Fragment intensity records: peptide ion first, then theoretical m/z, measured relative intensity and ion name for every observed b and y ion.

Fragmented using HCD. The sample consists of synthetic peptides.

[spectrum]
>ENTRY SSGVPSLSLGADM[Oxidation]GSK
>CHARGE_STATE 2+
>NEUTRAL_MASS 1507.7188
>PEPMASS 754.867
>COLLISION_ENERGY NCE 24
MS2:
147.113; 3 <y1+>
175.071; 14 <b2+>
232.093; 156 <b3+>
234.145; 2 <y2+>
291.166; 3 <y3+>
331.161; 327 <b4+>
428.214; 14 <b5+>
438.202; 21 <y4+>
497.747; 2 <y10++>
515.246; 10 <b6+>
553.229; 18 <y5+>
589.790; 999 <y12++>
624.266; 19 <y6+>
628.330; 33 <b7+>
639.324; 22 <y13++>
667.835; 14 <y14++>
681.287; 112 <y7+>
711.351; 4 <y15++>
715.362; 13 <b8+>
794.371; 49 <y8+>
828.446; 16 <b9+>
881.403; 138 <y9+>
885.468; 6 <b10+>
956.505; 5 <b11+>
994.487; 37 <y10+>
1071.532; 2 <b12+>
1081.519; 45 <y11+>
1178.572; 848 <y12+>

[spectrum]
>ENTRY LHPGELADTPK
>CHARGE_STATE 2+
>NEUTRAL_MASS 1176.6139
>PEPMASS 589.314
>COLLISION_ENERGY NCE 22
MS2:
147.113; 1 <y1+>
244.166; 15 <y2+>
251.150; 999 <b2+>
345.213; 25 <y3+>
348.203; 5 <b3+>
405.224; 2 <b4+>
460.240; 2 <y4+>
464.243; 42 <y9++>
516.261; 1 <b10++>
531.277; 3 <y5+>
532.772; 61 <y10++>
534.267; 3 <b5+>
644.361; 4 <y6+>
647.351; 2 <b6+>
718.388; 2 <b7+>
773.404; 2 <y7+>
830.425; 8 <y8+>
833.415; 8 <b8+>
927.478; 510 <y9+>
934.463; 5 <b9+>

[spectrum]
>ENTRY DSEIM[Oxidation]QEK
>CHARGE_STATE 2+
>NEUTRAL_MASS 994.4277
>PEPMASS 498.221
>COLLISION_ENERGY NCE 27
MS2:
147.113; 109 <y1+>
203.066; 348 <b2+>
332.109; 246 <b3+>
404.214; 198 <y3+>
551.249; 671 <y4+>
664.333; 999 <y5+>
793.376; 525 <y6+>

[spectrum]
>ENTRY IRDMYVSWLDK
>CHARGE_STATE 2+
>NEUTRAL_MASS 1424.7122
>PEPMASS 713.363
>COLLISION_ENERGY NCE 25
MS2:
147.113; 610 <y1+>
262.140; 999 <y2+>
270.192; 104 <b2+>
375.224; 433 <y3+>
385.219; 139 <b3+>
433.215; 26 <b7++>
516.260; 59 <b4+>
526.255; 70 <b8++>
561.303; 192 <y4+>
582.797; 23 <b9++>
640.311; 48 <b10++>
648.335; 373 <y5+>
656.821; 23 <y10++>
679.323; 170 <b5+>
747.404; 86 <y6+>
778.392; 552 <b6+>
865.424; 460 <b7+>
910.467; 47 <y7+>
1041.507; 86 <y8+>
1051.503; 632 <b8+>
1156.534; 156 <y9+>
1164.587; 655 <b9+>
1279.614; 677 <b10+>

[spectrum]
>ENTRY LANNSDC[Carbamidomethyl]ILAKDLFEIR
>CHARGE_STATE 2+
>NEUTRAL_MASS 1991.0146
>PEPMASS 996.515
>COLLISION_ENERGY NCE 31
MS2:
175.119; 465 <y1+>
288.203; 513 <y2+>
299.171; 138 <b3+>
417.246; 113 <y3+>
615.273; 106 <b6+>
677.398; 511 <y5+>
689.382; 136 <y11++>
746.895; 123 <y12++>
792.425; 569 <y6+>
920.520; 730 <y7+>
939.973; 133 <y16++>
991.557; 999 <y8+>
1104.641; 850 <y9+>
1217.725; 181 <y10+>
1377.756; 200 <y11+>

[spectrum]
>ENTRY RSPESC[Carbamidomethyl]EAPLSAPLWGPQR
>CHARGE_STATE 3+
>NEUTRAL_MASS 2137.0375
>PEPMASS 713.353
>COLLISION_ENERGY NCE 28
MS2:
175.119; 34 <y1+>
244.140; 9 <b2+>
322.169; 10 <y5++>
400.230; 68 <y3+>
423.674; 62 <b7++>
427.238; 271 <y7++>
457.252; 225 <y4+>
459.193; 147 <b8++>
462.756; 39 <y8++>
470.236; 41 <b4+>
507.719; 188 <b9++>
557.268; 39 <b5+>
564.261; 42 <b10++>
607.777; 51 <b11++>
611.341; 175 <y11++>
643.331; 218 <y5+>
691.822; 9 <b13++>
717.298; 48 <b6+>
756.415; 64 <y6+>
841.404; 12 <b15++>
846.341; 190 <b7+>
853.468; 999 <y7+>
917.378; 807 <b8+>
924.505; 135 <y8+>
947.959; 12 <y17++>
1011.537; 298 <y9+>
1124.621; 50 <y10+>
1127.515; 43 <b10+>
1214.547; 36 <b11+>
1221.674; 171 <y11+>
1285.584; 155 <b12+>
1495.721; 13 <b14+>